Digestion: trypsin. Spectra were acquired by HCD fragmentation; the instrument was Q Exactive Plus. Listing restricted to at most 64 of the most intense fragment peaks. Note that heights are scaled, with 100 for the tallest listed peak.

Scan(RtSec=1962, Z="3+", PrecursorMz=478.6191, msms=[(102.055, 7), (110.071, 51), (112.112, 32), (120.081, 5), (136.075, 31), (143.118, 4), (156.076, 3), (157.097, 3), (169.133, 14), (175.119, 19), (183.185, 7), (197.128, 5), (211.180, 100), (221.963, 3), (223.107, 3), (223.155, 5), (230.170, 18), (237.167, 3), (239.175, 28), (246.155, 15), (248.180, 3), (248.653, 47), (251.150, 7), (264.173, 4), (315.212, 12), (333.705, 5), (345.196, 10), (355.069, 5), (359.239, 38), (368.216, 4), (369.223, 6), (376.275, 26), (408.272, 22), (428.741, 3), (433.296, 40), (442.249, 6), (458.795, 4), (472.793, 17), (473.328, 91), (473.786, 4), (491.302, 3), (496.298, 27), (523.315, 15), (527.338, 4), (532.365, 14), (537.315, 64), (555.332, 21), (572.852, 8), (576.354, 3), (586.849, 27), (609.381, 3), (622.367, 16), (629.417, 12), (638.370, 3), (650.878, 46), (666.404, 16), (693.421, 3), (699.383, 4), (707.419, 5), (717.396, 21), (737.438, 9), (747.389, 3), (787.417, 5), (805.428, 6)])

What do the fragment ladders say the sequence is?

Precursor m/z 478.6191, charge 3+, neutral mass 1432.835 Da.

From a start of water plus a proton (19.018), the y ions read from the C-terminal end:
y1 376.275: +357.257 = K(+229.16)
y2 433.296: +57.021 = G
y3 532.365: +99.069 = V
y4 629.417: +97.052 = P
MH+ minus the last y ion: 804.43 = an unread stretch

Stepping through the b ions from the N-terminus, beginning from a proton (1.007):
b1 345.196: +344.189 = D with the terminal +229.16
b2 442.249: +97.053 = P
b3 555.332: +113.083 = L/I
b5 805.428: +250.096 = a gap, perhaps S + Y

Putting the steps together: (+229.16)-DPL(250.096 Da)PVGK(+229.16). This is not a full sequence. Each L may be isoleucine.

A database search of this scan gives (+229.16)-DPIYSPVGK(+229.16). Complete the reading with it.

250.096 = YS (calculated 250.095)
Calculated mass 1432.833 Da; observed 1432.835 Da.

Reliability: very strong, 99%
Annotation: 376.275 y1 | 433.296 y2 | 532.365 y3 | 629.417 y4 | 315.212 y4(2+) | 345.196 b1 | 442.249 b2 | 555.332 b3 | 805.428 b5 | 787.417 b5-18 | 527.338 a3 | 136.075 immonium Y | 230.170 tag ion
Another precursor seems to contribute: (+229.16)-K(+229.16)LDEEVAGLHLAR/4 at m/z 478.04, with 175.119 y1 | 246.155 y2 | 359.239 y3 | 496.298 y4 | 609.381 y5 | 666.404 y6 | 737.438 y7